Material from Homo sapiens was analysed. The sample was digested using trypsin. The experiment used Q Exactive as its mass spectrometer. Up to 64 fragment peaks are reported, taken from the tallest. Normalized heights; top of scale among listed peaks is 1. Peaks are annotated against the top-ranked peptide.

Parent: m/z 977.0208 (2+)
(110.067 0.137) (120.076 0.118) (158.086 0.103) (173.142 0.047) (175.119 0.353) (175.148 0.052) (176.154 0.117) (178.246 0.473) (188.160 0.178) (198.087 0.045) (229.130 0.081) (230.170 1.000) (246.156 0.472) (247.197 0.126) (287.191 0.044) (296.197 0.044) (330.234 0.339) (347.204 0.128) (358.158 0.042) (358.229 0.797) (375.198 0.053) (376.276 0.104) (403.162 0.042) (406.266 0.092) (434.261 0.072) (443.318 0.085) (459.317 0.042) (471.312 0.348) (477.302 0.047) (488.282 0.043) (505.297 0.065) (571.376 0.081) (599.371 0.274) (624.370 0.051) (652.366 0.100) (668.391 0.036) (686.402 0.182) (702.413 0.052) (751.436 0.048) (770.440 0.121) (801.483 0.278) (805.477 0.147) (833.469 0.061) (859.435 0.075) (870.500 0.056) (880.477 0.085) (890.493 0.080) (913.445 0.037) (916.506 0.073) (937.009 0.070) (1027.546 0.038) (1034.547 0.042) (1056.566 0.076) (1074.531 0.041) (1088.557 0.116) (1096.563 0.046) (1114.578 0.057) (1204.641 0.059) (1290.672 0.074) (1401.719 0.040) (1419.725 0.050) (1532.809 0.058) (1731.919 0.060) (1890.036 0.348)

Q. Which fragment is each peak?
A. {"y1": 175.119, "y2": 246.156, "y3": 375.198, "y4": 488.282, "y6": 702.413, "y7": 801.483, "y8": 916.506, "b1": 358.229, "b2": 471.312, "b3": 599.371, "b4": 686.402, "b5": 833.469, "b6": 890.493, "y2-NH3": 229.130, "y10-CH4SO": 1056.566, "y12-CH4SO": 1290.672, "b4-H2O": 668.391, "b8-CH4SO": 1088.557, "a1": 330.234, "a2": 443.318, "a3": 571.376, "a5": 805.477, "tag ion": 230.170}

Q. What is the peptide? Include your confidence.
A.
1. [TMT6plex]-QLQSFGM[Oxidation]DVTLLEAR (prob. 0.99)

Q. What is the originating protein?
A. Lysine-specific histone demethylase 1A (KDM1A, O60341), residues 296 to 310.

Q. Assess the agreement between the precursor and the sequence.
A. The calculated m/z equals 977.0193; accordingly, the error equals +1.6 ppm.

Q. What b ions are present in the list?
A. b1, b2, b3, b4, b5 and b6.